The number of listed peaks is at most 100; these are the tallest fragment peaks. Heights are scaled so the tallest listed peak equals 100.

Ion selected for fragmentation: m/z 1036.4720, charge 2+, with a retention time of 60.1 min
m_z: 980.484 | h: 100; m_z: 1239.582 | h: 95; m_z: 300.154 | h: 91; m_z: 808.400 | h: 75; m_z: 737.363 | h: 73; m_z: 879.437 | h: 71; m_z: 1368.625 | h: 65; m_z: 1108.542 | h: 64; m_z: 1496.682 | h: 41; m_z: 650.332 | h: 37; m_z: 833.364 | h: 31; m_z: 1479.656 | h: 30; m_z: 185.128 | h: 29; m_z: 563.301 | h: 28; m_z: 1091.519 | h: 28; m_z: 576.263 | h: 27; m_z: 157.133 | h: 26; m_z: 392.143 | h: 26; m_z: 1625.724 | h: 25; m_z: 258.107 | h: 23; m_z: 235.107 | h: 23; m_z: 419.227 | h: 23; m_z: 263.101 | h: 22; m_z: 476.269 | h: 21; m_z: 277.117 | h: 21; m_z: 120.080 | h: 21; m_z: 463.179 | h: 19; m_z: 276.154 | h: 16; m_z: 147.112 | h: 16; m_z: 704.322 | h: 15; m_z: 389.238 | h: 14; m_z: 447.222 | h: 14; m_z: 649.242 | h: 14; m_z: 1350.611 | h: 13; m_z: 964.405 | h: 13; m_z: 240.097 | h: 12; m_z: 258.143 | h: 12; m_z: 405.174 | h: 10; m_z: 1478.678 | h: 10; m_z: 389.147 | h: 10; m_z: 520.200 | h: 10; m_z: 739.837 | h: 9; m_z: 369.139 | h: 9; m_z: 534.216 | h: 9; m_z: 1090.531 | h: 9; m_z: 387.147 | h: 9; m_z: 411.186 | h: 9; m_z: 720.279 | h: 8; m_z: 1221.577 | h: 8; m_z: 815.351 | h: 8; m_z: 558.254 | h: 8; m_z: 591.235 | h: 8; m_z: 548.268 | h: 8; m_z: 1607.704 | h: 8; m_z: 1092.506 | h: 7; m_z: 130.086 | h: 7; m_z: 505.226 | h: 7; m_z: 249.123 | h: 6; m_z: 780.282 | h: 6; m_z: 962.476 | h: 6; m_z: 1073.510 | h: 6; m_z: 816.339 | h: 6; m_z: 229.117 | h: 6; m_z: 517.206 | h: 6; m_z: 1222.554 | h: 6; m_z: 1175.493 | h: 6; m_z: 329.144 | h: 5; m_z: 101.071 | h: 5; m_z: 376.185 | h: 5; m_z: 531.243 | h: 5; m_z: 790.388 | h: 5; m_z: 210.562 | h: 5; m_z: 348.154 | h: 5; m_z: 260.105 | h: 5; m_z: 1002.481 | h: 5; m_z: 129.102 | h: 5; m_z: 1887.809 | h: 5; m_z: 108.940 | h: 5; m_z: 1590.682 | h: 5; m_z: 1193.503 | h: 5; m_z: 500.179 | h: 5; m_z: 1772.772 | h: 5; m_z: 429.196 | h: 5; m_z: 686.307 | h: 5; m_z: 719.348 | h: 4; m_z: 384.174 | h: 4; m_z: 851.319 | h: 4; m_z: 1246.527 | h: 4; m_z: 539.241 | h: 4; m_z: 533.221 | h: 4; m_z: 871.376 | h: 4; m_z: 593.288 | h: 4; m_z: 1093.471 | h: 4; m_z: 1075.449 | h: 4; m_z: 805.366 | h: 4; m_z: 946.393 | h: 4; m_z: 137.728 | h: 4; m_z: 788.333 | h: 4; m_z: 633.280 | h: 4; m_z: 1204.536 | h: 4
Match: ALDFEQEMQTAASSSSLEK 0.99
Mods: none | Calculated mass: 2070.9416 Da | Precursor error: -5.8 ppm | Bonds covered: 17 of 18 | Precursor neutral mass: 2070.929 Da | Order not fixed by the main ion series: A1-L2
Ions assigned: 980.484 [y10]; 1239.582 [y12]; 300.154 [b3]; 808.400 [y8]; 737.363 [y7]; 879.437 [y9]; 1368.625 [y13]; 1108.542 [y11]; 1496.682 [y14]; 650.332 [y6]; 833.364 [b7]; 1479.656 [y14-NH3]; 185.128 [b2]; 563.301 [y5]; 1091.519 [y11-NH3]; 576.263 [b5]; 157.133 [a2]; 392.143 [int. DFE]; 1625.724 [y15]; 258.107 [int. EQ]; 235.107 [int. DF-CO]; 419.227 [a4]; 263.101 [int. DF]; 476.269 [y4]; 277.117 [int. FE]; 120.080 [immonium F]; 276.154 [y2]; 147.112 [y1]; 704.322 [b6]; 389.238 [y3]; 447.222 [b4]; 1350.611 [y13-H2O]; 964.405 [b8]; 240.097 [int. EQ-H2O]; 258.143 [y2-H2O]; 405.174 [int. FEQ]; 1478.678 [y14-H2O]; 389.147 [int. QEM]; 520.200 [int. DFEQ]; 739.837 [y14-H2O^2]; 369.139 [int. EQE-H2O]; 534.216 [int. FEQE]; 1090.531 [y11-H2O]; 387.147 [int. EQE]; 1221.577 [y12-H2O]; 815.351 [b7-H2O]; 558.254 [b5-H2O]; 548.268 [a5]; 1607.704 [y15-H2O]; 130.086 [y1-NH3]; 505.226 [int. LDFE]; 249.123 [int. FE-CO]; 962.476 [y10-H2O]; 816.339 [b7-NH3]; 229.117 [int. LD]; 517.206 [int. QEMQ]; 1222.554 [y12-NH3]; 1175.493 [b10-H2O]; 101.071 [immonium Q]; 376.185 [int. LDF]; 790.388 [y8-H2O]; 260.105 [int. MQ]; 129.102 [y1-H2O]; 1887.809 [y17]; 1193.503 [b10]; 686.307 [b6-H2O]; 719.348 [y7-H2O]; 1246.527 [b11-H2O]; 805.366 [a7]; 946.393 [b8-H2O]

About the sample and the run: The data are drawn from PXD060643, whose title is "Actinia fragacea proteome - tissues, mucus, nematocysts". The sample comes from Actinia fragacea. Digestion enzyme: trypsin. Instrument = Q Exactive HF; fragmentation = HCD.